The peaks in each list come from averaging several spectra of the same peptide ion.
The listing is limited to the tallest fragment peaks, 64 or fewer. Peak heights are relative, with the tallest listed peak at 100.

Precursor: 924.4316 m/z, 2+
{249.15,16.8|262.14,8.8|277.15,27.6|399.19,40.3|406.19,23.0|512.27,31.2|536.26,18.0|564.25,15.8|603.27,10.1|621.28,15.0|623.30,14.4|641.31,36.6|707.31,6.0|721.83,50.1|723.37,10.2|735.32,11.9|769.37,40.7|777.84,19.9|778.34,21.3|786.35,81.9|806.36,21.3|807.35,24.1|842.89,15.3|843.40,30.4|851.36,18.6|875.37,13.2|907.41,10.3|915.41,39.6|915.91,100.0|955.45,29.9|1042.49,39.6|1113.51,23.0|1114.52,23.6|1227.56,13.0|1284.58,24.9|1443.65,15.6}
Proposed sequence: YLEGTGNASWQELHDK, 0.99
PTMs: none; Matched intensity: 91%; Order not fixed by the main ion series: G4-T5
Peaks accounted for:
ion	m/z
y2	262.14
b2	277.15
y3	399.19
b3	406.19
y4	512.27
a5	536.26
b5	564.25
b6-H2O	603.27
b6	621.28
y5-H2O	623.30
y5	641.31
y13²⁺	721.83
b7	735.32
y6	769.37
y14-NH3²⁺	777.84
y14-NH3²⁺+i	778.34
y14²⁺	786.35
b8	806.36
y15²⁺	842.89
y15²⁺+i	843.40
b15²⁺	851.36
b9-H2O	875.37
parent-H2O²⁺	915.41
parent-NH3²⁺	915.91
y7	955.45
y8	1042.49
y9	1113.51
y9+i	1114.52
y10	1227.56
y11	1284.58

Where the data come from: The specimen is from Zea mays. Fragmentation was carried out by CID.